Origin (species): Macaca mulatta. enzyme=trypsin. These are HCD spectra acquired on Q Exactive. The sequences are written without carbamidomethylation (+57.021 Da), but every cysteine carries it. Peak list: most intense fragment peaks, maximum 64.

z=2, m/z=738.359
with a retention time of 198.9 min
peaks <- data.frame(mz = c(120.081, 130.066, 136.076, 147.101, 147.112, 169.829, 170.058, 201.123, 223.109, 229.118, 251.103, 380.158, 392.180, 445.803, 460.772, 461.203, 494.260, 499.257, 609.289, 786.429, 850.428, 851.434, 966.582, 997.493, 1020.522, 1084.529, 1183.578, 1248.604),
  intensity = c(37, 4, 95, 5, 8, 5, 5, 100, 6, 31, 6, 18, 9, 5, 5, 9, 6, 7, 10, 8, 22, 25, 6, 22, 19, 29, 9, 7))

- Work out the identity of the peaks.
    120.081 imm F
  136.076 imm Y
  147.112 y1
  201.123 a2
  223.109 internal YS-28
  229.118 b2
  251.103 internal YS
  392.180 b3
  461.203 b4-18
  494.260 y4
  499.257 y8^2
  609.289 y5
  786.429 y7-64
  850.428 y7
  997.493 y8
  1084.529 y9

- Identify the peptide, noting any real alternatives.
  DIYSFLQDM(ox)SLK
Estimated probability: 99%

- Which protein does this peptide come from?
  Alpha-2-macroglobulin (A2M, I0FKF5), residues 665 to 676 (other genes whose proteins hold it: 2).

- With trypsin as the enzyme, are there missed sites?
  No.

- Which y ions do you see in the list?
  y1, y4, y5, y7, y8 and y9.